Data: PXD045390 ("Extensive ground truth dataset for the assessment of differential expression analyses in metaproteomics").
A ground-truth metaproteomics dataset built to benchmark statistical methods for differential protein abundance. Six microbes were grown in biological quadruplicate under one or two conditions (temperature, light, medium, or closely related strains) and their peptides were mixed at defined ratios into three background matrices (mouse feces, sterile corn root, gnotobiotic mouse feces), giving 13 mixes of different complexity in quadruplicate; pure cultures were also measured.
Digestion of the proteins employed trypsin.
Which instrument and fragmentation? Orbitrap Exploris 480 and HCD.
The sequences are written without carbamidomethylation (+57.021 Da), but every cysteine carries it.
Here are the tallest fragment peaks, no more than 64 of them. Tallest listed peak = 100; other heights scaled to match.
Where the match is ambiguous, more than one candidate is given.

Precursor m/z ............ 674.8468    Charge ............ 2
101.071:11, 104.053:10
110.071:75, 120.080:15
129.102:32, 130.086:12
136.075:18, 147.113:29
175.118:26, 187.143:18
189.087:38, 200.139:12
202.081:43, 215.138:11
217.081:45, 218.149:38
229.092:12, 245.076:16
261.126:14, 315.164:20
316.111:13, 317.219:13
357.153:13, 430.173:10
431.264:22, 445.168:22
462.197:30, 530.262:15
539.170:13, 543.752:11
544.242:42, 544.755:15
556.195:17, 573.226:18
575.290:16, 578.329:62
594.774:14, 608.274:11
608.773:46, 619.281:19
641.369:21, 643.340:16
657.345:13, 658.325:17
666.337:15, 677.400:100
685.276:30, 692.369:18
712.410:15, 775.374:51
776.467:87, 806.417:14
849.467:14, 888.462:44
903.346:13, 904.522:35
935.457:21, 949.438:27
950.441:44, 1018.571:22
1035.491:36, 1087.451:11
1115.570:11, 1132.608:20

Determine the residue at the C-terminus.
Lysine [K].

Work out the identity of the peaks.
y1 +K 147.113
y2 +A 218.149
y3 +V 317.219
y4 +N 431.264
y5 +F 578.329
y6 +V 677.400
y7 +V 776.467
y8 +Q 904.522
y9 +N 1018.571
y10 +N 1132.608
b2 +SE 217.081
b4 +NN 445.168
b5 +Q 573.226
y1-H2O 129.102
y1-NH3 130.086
y2-H2O 200.139
y10-NH3 1115.570
b5-NH3 556.195
a2 189.087
parent-NH3^2 666.337
int(NNQ) 357.153
Q immonium 101.071
F immonium 120.080

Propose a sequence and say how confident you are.
#1 SENNQVVFNVAK (99%)

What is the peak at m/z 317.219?
For m/z 317.219, the assignment is y3: the last 3 residues (VAK), charge 1+.